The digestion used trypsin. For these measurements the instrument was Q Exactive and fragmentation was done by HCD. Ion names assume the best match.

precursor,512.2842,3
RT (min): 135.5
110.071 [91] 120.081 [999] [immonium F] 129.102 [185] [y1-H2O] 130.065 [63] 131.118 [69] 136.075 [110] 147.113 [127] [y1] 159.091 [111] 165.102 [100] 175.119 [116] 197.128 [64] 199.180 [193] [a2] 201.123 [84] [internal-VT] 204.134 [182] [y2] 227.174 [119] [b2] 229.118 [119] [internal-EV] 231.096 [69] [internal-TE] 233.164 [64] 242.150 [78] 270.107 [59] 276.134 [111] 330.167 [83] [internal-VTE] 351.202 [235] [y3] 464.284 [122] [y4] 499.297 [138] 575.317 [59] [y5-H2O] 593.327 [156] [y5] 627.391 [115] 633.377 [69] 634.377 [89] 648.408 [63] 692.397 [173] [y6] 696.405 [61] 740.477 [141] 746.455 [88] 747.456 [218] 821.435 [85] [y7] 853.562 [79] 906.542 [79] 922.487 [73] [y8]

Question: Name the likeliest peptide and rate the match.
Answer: LLAESVTEVEIFGK
Confidence: secure
Alternatives: nothing close
Further peaks fit a co-eluting peptide: LQLTDLLIKPVQR/3 at m/z 512.99, with 175.12 y1 | 242.15 b2 | 499.30 y4 | 627.39 y5 | 740.48 y6 | 853.56 y7